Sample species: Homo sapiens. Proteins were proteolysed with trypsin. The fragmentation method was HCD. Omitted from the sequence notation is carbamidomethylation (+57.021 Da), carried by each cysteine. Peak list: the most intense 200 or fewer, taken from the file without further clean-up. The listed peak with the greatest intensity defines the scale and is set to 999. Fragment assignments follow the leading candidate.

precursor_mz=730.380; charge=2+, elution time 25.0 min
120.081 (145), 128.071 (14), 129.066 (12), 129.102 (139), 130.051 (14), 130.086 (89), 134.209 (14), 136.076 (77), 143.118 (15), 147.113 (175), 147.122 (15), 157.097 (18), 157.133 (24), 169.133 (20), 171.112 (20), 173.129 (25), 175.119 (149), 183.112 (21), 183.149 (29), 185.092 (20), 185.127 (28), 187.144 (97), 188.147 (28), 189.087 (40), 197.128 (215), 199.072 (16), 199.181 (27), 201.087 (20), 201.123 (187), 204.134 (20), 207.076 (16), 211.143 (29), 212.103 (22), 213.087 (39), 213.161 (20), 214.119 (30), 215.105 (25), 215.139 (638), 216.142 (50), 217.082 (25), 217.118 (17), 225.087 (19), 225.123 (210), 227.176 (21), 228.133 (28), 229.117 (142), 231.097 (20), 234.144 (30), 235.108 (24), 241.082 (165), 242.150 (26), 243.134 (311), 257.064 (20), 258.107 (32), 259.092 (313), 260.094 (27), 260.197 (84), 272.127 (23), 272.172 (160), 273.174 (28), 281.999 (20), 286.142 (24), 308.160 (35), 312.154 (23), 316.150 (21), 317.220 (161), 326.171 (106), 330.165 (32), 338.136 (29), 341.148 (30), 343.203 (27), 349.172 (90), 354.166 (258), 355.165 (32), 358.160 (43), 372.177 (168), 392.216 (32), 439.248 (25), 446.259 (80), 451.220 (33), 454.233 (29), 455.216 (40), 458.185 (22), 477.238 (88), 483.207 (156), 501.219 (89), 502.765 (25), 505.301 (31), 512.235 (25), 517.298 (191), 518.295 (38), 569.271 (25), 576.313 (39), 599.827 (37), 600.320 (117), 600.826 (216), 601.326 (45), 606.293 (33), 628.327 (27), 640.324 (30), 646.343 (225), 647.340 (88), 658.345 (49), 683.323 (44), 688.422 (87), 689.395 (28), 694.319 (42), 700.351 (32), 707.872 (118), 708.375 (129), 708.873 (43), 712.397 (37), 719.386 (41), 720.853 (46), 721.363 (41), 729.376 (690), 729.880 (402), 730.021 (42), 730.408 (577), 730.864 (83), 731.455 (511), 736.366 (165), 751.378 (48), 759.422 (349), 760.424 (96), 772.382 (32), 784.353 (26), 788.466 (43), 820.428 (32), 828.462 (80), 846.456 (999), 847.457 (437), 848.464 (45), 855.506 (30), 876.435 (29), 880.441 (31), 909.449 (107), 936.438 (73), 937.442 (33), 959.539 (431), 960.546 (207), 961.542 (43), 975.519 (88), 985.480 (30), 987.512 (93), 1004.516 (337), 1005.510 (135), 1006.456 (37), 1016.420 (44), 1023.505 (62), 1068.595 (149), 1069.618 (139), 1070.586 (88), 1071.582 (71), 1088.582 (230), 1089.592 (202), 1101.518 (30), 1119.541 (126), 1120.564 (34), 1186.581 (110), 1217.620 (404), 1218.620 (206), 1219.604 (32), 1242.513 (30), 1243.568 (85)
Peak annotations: 147.113 -> y1 +K; 260.197 -> y2 +I; 317.220 -> y3 +G; 446.259 -> y4 +Q(+0.98); 517.298 -> y5 +A; 646.343 -> y6 +E; 759.422 -> y7 +L; 846.456 -> y8 +S; 959.539 -> y9 +L; 1088.582 -> y10 +E; 1217.620 -> y11 +E; 243.134 -> b2 +EL; 372.177 -> b3 +E; 501.219 -> b4 +E; 129.102 -> y1-18; 130.086 -> y1-17; 628.327 -> y6-18; 225.123 -> b2-18; 354.166 -> b3-18; 483.207 -> b4-18; 683.323 -> b6-18; 215.139 -> a2; 143.118 -> int. GI-28; 171.112 -> int. GI; 173.129 -> int. LS-28; 183.112 -> int. LS-18; 201.087 -> int. EA; 201.123 -> int. LS; 231.097 -> int. EE-28; 241.082 -> int. EE-18; 258.107 -> int. AQ(+0.98)G; 259.092 -> int. EE; 312.154 -> int. ELS-18; 330.165 -> int. ELS; 216.142 -> a2 13C; 260.094 -> int. EE 13C; 760.424 -> y7 13C; 847.457 -> y8 13C; 848.464 -> y8 13C2; 960.546 -> y9 13C; 961.542 -> y9 13C2; 1089.592 -> y10 13C; 1218.620 -> y11 13C
Call: ELEELSLEAQ(+0.98)GIK (99%)
Formula: C63H106N14O25 | Intensity explained: 47% | Source protein: Eukaryotic translation initiation factor 5B (EIF5B, O60841) | Precursor neutral mass: 1458.745 Da